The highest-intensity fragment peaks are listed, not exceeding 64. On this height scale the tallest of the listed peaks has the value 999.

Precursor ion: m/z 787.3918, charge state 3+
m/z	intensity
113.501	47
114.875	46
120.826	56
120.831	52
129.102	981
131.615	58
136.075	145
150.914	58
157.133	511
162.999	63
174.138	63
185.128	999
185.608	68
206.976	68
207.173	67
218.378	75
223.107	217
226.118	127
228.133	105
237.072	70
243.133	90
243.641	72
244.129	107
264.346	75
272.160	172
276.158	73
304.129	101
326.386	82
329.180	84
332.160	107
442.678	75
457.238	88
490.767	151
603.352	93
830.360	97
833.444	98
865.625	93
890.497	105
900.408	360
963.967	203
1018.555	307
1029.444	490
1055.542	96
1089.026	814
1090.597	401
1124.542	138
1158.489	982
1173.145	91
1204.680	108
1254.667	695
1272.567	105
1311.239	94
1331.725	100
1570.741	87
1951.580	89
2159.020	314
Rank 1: LASYLDKVQALEEANNDLEN(-nh3)K
Reliability: 35%
Neutral mass: 2359.154 Da
Fragment annotation:
113.501	47	?
114.875	46	?
120.826	56	?
120.831	52	?
129.102	981	y1-H2O+
131.615	58	?
136.075	145	immonium Y
150.914	58	?
157.133	511	a2+
162.999	63	?
174.138	63	?
185.128	999	b2+
185.608	68	?
206.976	68	?
207.173	67	?
218.378	75	?
223.107	217	?
226.118	127	y2-H2O+
228.133	105	VQ internal
237.072	70	?
243.133	90	LE internal
243.641	72	?
244.129	107	y2+
264.346	75	?
272.160	172	b3+
276.158	73	?
304.129	101	?
326.386	82	?
329.180	84	?
332.160	107	?
442.678	75	?
457.238	88	?
490.767	151	?
603.352	93	?
830.360	97	?
833.444	98	?
865.625	93	?
890.497	105	b8+
900.408	360	y8+
963.967	203	?
1018.555	307	b9+
1029.444	490	y9+
1055.542	96	?
1089.026	814	?
1090.597	401	?
1124.542	138	?
1158.489	982	y10+
1173.145	91	?
1204.680	108	?
1254.667	695	?
1272.567	105	?
1311.239	94	?
1331.725	100	b12+
1570.741	87	?
1951.580	89	?
2159.020	314	y19-NH3+

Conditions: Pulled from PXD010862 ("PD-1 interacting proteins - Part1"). The sample comes from Mus musculus. The sample: material: CD4+ effector T cells; extract: Strep-Tactin affinity purification of PD-1 complexes. Protease: trypsin. The spectra were recorded on Orbitrap Fusion Lumos. The software merged each recognised isotope cluster into one peak at charge 1.